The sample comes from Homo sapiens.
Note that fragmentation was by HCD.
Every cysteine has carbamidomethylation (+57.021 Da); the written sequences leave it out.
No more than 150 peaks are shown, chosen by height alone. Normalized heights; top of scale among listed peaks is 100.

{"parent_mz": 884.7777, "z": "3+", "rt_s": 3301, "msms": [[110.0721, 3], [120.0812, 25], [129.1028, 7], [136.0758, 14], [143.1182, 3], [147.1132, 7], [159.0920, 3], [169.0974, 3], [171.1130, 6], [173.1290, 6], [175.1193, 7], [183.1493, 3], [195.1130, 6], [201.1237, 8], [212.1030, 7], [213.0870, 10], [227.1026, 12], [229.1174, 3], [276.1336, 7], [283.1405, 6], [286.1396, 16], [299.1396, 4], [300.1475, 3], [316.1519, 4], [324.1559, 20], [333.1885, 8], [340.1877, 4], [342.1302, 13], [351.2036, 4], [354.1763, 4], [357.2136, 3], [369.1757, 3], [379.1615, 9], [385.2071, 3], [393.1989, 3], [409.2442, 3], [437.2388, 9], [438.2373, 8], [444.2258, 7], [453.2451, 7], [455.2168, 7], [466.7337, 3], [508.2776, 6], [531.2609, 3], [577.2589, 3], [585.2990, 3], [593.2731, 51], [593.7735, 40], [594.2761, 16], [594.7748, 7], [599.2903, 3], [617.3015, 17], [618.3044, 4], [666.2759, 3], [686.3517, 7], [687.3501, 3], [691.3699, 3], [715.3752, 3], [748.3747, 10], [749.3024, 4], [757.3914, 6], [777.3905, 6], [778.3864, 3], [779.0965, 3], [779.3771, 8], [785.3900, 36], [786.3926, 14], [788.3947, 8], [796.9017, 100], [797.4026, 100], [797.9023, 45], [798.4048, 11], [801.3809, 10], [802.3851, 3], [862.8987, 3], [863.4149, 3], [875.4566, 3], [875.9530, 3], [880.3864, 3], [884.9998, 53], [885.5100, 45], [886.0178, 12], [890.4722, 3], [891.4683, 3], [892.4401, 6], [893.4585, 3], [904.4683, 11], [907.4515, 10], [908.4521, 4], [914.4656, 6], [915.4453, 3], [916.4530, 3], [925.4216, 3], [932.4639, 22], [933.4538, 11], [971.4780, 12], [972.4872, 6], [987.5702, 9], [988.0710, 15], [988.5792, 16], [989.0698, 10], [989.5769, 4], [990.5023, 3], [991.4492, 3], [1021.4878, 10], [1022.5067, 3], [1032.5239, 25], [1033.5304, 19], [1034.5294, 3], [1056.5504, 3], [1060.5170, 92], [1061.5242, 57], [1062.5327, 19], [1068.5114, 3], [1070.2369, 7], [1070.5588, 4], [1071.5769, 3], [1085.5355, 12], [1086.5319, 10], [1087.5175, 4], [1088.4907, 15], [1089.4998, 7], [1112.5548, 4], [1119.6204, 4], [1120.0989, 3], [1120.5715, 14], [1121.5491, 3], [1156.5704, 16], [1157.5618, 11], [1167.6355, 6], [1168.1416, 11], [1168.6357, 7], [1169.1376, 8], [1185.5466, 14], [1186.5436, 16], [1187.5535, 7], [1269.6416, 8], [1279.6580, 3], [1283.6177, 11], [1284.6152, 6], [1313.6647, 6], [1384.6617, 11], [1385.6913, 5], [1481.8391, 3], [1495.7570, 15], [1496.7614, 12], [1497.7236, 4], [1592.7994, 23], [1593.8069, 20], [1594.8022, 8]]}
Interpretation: RTSQGSPAFQPPEIANGLDTFSGFK
Certainty: near certain, 99%
Modified residues: none
Calculated mass: 2651.2980 Da
Error: +5.0 ppm
Share of listed intensity explained: 57%
Species: Homo sapiens
Residues the ladder does not order: R1-S6, P7-A8, P12-E13, F21-S22, G23-F24
Interpreted peaks: 147.1132 = y1+ | 351.2036 = y3+ | 585.2990 = y5+ | 686.3517 = y6+ | 801.3809 = y7+ | 914.4656 = y8+ | 971.4780 = y9+ | 1085.5355 = y10+ | 1156.5704 = y11+ | 1269.6416 = y12+ | 1495.7570 = y14+ | 748.3747 = y14++ | 1592.7994 = y15+ | 796.9017 = y15++ | 617.3015 = b6+ | 785.3900 = b8+ | 393.1989 = b8++ | 932.4639 = b9+ | 466.7337 = b9++ | 1060.5170 = b10+ | 129.1028 = y1-H2O+ | 1068.5114 = y10-NH3+ | 788.3947 = y15-NH3++ | 599.2903 = b6-H2O+ | 300.1475 = b6-H2O++ | 915.4453 = b9-NH3+ | 757.3914 = a8+ | 904.4683 = a9+ | 1032.5239 = a10+ | 143.1182 = int. GL-CO | 169.0974 = int. PA | 171.1130 = int. GL | 195.1130 = int. PP | 201.1237 = int. LD-CO | 227.1026 = int. PE | 229.1174 = int. LD | 276.1336 = int. FQ | 286.1396 = int. GLD | 324.1559 = int. PPE | 340.1877 = int. PEI | 437.2388 = int. PPEI | 444.2258 = int. PAFQ | 508.2776 = int. PPEIA | 120.0812 = imm(F) | 618.3044 = b6+ M+1 | 687.3501 = y6+ M+1 | 786.3926 = b8+ M+1 | 797.4026 = y15++ M+1 | 797.9023 = y15++ M+2 | 798.4048 = y15++ M+3 | 802.3851 = y7+ M+1 | 916.4530 = b9-NH3+ M+1 | 972.4872 = y9+ M+1 | 1033.5304 = a10+ M+1 | 1034.5294 = a10+ M+2 | 1061.5242 = b10+ M+1 | 1062.5327 = b10+ M+2 | 1086.5319 = y10+ M+1 | 1496.7614 = y14+ M+1 | 1593.8069 = y15+ M+1 | 1594.8022 = y15+ M+2